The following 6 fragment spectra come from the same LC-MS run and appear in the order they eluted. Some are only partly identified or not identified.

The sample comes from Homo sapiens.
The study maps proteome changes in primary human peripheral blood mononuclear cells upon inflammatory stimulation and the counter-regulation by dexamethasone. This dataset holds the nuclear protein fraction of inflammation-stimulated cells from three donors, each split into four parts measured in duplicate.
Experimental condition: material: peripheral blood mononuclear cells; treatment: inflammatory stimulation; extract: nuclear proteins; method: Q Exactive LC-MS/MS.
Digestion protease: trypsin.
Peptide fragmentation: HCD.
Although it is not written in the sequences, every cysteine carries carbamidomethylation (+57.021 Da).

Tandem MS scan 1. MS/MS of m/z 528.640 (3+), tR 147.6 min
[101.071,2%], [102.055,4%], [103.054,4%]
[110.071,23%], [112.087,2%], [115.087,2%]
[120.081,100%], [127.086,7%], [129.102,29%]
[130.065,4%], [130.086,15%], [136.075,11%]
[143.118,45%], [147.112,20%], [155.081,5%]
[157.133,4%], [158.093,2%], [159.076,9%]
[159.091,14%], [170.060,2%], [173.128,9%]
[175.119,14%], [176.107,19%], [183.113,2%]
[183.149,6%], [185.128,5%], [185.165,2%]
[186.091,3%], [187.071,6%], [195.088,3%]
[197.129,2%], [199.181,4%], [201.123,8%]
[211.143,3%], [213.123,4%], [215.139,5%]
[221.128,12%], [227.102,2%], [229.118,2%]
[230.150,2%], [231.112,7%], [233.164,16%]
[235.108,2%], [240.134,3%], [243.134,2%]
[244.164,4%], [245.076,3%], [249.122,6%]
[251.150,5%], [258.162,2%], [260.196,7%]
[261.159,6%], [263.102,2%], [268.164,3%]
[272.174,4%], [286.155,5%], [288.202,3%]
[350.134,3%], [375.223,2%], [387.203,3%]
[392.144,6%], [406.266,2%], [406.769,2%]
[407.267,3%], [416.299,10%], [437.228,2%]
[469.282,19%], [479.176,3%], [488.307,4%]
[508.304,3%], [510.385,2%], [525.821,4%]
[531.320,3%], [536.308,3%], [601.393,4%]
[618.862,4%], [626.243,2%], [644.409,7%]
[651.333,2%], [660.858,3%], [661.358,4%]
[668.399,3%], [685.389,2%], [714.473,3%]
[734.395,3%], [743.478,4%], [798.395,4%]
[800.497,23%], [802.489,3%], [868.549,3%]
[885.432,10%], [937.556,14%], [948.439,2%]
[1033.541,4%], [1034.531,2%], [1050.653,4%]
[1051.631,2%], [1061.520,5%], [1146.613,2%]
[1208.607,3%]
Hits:
1. FTVWLHGVLDKLR: 99%
Peaks accounted for: 175.119 y1 +R; 288.202 y2 +L; 416.299 y3 +K; 531.320 y4 +D; 644.409 y5 +L; 743.478 y6 +V; 800.497 y7 +G; 937.556 y8 +H; 469.282 y8 2+; 525.821 y9 2+ +L; 618.862 y10 2+ +W; 668.399 y11 2+ +V; 249.122 b2 +FT; 158.093 y1-NH3; 231.112 b2-H2O; 221.128 a2; 387.203 internal TVW; 437.228 internal WLH; 110.071 imm(H); 112.087 imm(R-NH3); 120.081 imm(F); 159.091 imm(W)

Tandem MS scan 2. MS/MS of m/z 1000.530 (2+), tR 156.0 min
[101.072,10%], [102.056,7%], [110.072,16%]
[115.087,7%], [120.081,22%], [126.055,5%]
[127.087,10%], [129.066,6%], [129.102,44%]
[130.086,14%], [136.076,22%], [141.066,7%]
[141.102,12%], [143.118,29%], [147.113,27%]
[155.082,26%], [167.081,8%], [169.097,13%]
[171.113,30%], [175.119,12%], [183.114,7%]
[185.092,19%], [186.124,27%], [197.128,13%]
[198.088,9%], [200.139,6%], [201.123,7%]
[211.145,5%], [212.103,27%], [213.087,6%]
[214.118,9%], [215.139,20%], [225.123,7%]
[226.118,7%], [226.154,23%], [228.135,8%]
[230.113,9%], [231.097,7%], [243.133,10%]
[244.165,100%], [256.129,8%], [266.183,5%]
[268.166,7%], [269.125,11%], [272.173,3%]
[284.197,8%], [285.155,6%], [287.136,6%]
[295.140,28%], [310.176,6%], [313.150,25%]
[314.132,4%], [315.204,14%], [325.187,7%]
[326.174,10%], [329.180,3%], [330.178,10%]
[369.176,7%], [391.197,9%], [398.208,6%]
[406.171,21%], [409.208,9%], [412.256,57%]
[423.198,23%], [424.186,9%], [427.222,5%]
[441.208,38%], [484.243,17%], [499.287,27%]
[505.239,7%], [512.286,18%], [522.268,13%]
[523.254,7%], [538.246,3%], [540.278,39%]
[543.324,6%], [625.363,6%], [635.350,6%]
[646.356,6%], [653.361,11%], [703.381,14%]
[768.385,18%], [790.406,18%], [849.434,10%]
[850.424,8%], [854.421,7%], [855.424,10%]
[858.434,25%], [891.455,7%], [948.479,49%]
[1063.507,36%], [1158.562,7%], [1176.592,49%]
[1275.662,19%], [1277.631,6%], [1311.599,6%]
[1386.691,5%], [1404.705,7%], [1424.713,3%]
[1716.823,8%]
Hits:
1. GLLPGGTQVLDGTSGFSPAPK via the M+1 peak: 90%
Peaks accounted for: 147.113 y1 +K; 244.165 y2 +P; 315.204 y3 +A; 412.256 y4 +P; 499.287 y5 +S; 646.356 y6 +F; 703.381 y7 +G; 790.406 y8 +S; 891.455 y9 +T; 948.479 y10 +G; 1063.507 y11 +D; 1176.592 y12 +L; 1275.662 y13 +V; 858.434 y18 2+; 171.113 b2 +GL; 284.197 b3 +L; 129.102 y1-H2O; 130.086 y1-NH3; 226.154 y2-H2O; 523.254 y11-H2O 2+; 1386.691 y14-NH3; 849.434 y18-H2O 2+; 143.118 a2; 212.103 internal PGG; 256.129 internal SPA; 268.166 internal LPG; 269.125 internal GTQ-H2O; 287.136 internal GTQ; 313.150 internal PGGT; 325.187 internal LPGG; 329.180 internal TQV; 441.208 internal PGGTQ; 540.278 internal PGGTQV; 101.072 imm(Q); 120.081 imm(F)

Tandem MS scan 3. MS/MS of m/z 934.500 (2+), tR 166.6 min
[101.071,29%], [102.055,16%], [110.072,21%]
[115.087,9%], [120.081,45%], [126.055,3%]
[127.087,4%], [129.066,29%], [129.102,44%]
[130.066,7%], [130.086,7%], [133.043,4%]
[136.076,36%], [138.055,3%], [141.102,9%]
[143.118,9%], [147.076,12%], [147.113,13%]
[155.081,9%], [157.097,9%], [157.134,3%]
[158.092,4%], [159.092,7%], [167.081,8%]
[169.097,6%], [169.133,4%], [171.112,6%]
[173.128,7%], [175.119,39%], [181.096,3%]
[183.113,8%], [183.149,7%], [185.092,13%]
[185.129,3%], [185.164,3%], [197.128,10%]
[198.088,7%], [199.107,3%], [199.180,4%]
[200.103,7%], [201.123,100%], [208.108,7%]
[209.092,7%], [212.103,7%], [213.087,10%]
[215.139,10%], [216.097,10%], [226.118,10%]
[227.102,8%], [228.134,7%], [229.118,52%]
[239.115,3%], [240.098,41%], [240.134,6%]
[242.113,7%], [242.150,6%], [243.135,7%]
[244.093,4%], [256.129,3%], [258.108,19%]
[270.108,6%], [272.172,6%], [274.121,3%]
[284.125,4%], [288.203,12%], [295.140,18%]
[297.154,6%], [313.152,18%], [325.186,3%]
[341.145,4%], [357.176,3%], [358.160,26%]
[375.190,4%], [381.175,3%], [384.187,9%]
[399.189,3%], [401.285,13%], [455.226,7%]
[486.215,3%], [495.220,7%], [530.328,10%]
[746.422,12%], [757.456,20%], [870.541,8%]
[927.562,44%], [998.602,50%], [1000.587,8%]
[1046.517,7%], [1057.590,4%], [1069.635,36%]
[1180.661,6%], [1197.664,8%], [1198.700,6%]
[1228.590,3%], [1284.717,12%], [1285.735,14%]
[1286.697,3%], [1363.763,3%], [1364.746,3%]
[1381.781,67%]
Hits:
1. DLEQPSQAAGINLEIIR via the M+1 peak: 90%
Peaks accounted for: 175.119 y1 +R; 288.203 y2 +I; 401.285 y3 +I; 530.328 y4 +E; 757.456 y6 +NL; 870.541 y7 +I; 927.562 y8 +G; 998.602 y9 +A; 1069.635 y10 +A; 1284.717 y12 +SQ; 1381.781 y13 +P; 229.118 b2 +DL; 358.160 b3 +E; 486.215 b4 +Q; 158.092 y1-NH3; 1180.661 y11-NH3; 1363.763 y13-H2O; 1364.746 y13-NH3; 746.422 y14-H2O 2+; 201.123 a2; 129.066 internal AG; 143.118 internal GI-CO; 157.097 internal PS-CO; 167.081 internal PS-H2O; 171.112 internal GI; 185.092 internal PS; 198.088 internal SQ-H2O; 200.103 internal QA; 215.139 internal LE-CO; 216.097 internal SQ; 226.118 internal QP; 228.134 internal IN; 240.098 internal EQ-H2O; 242.150 internal AGI; 243.135 internal LE; 258.108 internal EQ; 295.140 internal QPS-H2O; 313.152 internal QPS; 357.176 internal NLE; 384.187 internal PSQA; 455.226 internal PSQAA; 101.071 imm(Q); 102.055 imm(E)

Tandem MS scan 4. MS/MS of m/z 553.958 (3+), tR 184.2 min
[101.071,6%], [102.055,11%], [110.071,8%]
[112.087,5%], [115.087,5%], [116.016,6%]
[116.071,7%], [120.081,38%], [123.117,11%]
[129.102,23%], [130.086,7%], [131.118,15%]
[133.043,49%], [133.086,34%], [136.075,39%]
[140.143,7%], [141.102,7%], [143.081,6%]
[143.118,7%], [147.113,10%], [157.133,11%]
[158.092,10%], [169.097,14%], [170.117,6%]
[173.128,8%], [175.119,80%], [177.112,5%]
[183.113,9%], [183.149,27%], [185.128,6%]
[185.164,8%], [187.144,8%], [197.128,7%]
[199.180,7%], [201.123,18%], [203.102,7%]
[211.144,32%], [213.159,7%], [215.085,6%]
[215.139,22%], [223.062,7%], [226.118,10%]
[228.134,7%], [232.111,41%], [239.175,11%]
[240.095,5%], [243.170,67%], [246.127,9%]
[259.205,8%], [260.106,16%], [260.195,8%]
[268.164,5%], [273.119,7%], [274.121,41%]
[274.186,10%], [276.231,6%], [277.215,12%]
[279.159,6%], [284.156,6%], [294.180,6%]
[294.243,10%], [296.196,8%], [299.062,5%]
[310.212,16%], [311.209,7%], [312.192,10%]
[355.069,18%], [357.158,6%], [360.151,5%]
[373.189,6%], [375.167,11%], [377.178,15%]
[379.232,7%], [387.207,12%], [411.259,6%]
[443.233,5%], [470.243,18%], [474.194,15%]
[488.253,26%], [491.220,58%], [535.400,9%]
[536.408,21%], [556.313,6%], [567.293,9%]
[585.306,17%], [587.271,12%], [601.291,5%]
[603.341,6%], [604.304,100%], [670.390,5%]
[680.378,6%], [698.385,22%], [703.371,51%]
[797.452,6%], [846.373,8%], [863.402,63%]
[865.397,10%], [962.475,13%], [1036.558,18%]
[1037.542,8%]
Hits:
1. LCITPLVCVLNSDR: 99%
Peaks accounted for: 175.119 y1 +R; 377.178 y3 +SD; 491.220 y4 +N; 604.304 y5 +L; 703.371 y6 +V; 863.402 y7 +C; 962.475 y8 +V; 274.121 b2 +LC; 387.207 b3 +I; 488.253 b4 +T; 585.306 b5 +P; 698.385 b6 +L; 797.452 b7 +V; 158.092 y1-NH3; 273.119 y2-NH3; 360.151 y3-NH3; 474.194 y4-NH3; 846.373 y7-NH3; 470.243 b4-H2O; 567.293 b5-H2O; 680.378 b6-H2O; 246.127 a2; 670.390 a6; 294.180 internal ITP-H2O; 310.212 internal PLV; 312.192 internal ITP; 357.158 internal CIT-H2O; 373.189 internal LVC; 375.167 internal CIT; 411.259 internal TPLV; 112.087 imm(R-NH3); 133.043 imm(C(cam))

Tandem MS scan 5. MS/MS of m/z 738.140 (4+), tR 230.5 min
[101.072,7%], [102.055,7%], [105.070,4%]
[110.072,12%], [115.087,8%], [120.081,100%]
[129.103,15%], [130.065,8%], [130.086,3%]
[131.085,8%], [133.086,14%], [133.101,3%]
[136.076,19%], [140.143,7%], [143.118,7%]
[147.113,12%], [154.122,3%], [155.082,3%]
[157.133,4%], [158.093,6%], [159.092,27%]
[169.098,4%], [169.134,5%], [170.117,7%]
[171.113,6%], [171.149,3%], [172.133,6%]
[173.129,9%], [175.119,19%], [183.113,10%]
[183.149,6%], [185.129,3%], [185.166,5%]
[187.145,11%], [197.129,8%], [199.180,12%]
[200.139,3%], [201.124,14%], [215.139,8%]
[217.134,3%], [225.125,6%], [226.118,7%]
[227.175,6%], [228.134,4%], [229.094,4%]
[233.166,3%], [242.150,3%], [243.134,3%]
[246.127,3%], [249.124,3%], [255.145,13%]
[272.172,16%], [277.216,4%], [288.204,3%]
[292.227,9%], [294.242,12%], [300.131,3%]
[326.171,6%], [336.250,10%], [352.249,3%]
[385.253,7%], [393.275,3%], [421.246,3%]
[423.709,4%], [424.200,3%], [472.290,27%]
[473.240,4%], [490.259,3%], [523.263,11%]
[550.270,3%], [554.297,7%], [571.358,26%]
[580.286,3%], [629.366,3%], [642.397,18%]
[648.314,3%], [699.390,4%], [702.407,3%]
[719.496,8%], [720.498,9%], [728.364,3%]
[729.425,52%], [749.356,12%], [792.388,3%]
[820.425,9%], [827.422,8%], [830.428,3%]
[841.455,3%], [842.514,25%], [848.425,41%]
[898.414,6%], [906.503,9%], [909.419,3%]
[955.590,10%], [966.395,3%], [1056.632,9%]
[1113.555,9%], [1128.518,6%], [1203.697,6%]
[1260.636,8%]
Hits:
1. VTGQHPEVPPAFWNNAFTLLSAVSLPR via the M+1 peak: 55%
2. VTGQHPEVPPAFWN(+0.98)NAFTLLSAVSLPR: 15%
3. VTGQHPEVPPAFWNN(+0.98)AFTLLSAVSLPR: 15%
Peaks accounted for for the leading candidate: 175.119 y1 +R; 272.172 y2 +P; 385.253 y3 +L; 472.290 y4 +S; 571.358 y5 +V; 642.397 y6 +A; 729.425 y7 +S; 842.514 y8 +L; 955.590 y9 +L; 1056.632 y10 +T; 1203.697 y11 +F; 201.124 b2 +VT; 523.263 b5 +GQH; 749.356 b7 +PE; 848.425 b8 +V; 473.240 b9 2+ +P; 1113.555 b11 +PA; 1260.636 b12 +F; 158.093 y1-NH3; 255.145 y2-NH3; 228.134 y4-NH3 2+; 629.366 y12-NH3 2+; 183.113 b2-H2O; 830.428 b8-H2O; 173.129 a2; 143.118 internal AV-CO; 169.098 internal PA; 169.134 internal VP-CO; 171.113 internal AV; 187.145 internal TL-CO; 197.129 internal VP; 199.180 internal LL-CO; 215.139 internal TL; 227.175 internal LL; 229.094 internal NN; 249.124 internal FT; 300.131 internal NNA; 326.171 internal PEV; 101.072 imm(Q); 102.055 imm(E); 110.072 imm(H); 120.081 imm(F); 159.092 imm(W)

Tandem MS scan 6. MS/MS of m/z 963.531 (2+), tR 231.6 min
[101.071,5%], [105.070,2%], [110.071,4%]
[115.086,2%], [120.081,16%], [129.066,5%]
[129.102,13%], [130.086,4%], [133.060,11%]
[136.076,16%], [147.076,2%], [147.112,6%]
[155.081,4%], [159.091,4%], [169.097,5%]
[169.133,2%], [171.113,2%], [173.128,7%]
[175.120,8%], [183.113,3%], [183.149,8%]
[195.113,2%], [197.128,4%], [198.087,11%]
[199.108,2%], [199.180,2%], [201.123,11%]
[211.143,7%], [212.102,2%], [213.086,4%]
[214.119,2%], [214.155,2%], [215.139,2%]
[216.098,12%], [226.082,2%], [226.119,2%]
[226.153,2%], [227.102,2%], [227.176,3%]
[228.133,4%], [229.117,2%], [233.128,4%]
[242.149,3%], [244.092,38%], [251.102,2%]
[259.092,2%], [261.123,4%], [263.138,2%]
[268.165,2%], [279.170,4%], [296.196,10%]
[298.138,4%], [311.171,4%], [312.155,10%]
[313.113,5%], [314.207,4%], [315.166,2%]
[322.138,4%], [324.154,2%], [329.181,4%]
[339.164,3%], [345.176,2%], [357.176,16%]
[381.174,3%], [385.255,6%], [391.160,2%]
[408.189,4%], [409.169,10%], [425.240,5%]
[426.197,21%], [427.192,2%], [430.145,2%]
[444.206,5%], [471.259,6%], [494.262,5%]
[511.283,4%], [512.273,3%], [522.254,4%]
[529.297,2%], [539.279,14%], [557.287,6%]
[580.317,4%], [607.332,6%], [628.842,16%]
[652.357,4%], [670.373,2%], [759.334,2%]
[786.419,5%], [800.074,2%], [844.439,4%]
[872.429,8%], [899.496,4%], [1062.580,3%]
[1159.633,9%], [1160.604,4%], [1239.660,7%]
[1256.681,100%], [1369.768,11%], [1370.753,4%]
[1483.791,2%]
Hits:
1. N(+0.98)QLSLLPPYICQLPLR: 85%
2. NQ(+0.98)LSLLPPYICQLPLR: 10%
The peaks do not settle the modification site.
Peaks accounted for for the leading candidate: 175.120 y1 +R; 385.255 y3 +PL; 786.419 y6 +CQL; 899.496 y7 +I; 1062.580 y8 +Y; 1159.633 y9 +P; 580.317 y9 2+; 1256.681 y10 +P; 628.842 y10 2+; 1369.768 y11 +L; 244.092 b2 +N(+0.98)Q; 357.176 b3 +L; 444.206 b4 +S; 557.287 b5 +L; 670.373 b6 +L; 1239.660 y10-NH3; 226.082 b2-H2O; 339.164 b3-H2O; 426.197 b4-H2O; 539.279 b5-H2O; 652.357 b6-H2O; 216.098 a2; 329.181 a3; 529.297 a5; 173.128 internal LS-CO; 183.113 internal LS-H2O; 183.149 internal LP-CO; 195.113 internal PP; 199.180 internal LL-CO; 201.123 internal LS; 211.143 internal LP; 214.155 internal QL-CO; 227.176 internal LL; 233.128 internal PY-CO; 242.149 internal QL; 261.123 internal PY; 296.196 internal LSL-H2O; 314.207 internal LSL; 471.259 internal LPPY; 101.071 imm(Q); 136.076 imm(Y)